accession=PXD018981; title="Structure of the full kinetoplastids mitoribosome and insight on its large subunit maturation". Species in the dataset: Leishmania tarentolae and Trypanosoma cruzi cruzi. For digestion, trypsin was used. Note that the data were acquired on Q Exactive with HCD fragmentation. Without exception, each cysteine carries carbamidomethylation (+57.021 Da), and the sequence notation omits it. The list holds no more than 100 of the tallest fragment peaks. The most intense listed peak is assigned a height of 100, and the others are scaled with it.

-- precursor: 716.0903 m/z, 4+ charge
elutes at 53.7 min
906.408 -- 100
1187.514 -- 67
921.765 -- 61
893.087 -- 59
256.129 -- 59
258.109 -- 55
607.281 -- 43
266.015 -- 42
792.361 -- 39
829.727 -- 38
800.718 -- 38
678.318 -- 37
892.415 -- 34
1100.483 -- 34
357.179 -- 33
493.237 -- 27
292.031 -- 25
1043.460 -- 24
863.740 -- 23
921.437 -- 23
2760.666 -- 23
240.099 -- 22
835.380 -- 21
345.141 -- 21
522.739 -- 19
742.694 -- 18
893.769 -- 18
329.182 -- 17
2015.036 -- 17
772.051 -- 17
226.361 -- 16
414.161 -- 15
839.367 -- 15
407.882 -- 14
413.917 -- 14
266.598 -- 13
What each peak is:
493.237 → y5
607.281 → y6 +N
678.318 → y7 +A
792.361 → y8 +N
906.408 → y9 +N
1043.460 → y10 +H
1100.483 → y11 +G
1187.514 → y12 +S
835.380 → y18(2+)
742.694 → y23(3+)
800.718 → y25(3+) +SS
829.727 → y26(3+) +S
892.415 → y28(3+) +ST
921.437 → y29(3+) +S
256.129 → b3-18
357.179 → b4-18
329.182 → internal AASV
921.765 → y29(3+) isotope
Peptide call: VSSTSSSEASRLPGAASVSGHNNANSSGSR 0.90
Modifications: none
Molecular formula: C111H185N41O48
Calculated mass: 2860.3296 Da
Precursor mass error: +0.9 ppm
Intensity explained: 62%
Cleavages seen: 14 of 29
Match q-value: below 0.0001
Organism: Leishmania tarentolae
Measured neutral mass: 2860.332 Da
Order not fixed by the main ion series: S3-T4, E8-L12, P13-V18, S26-R30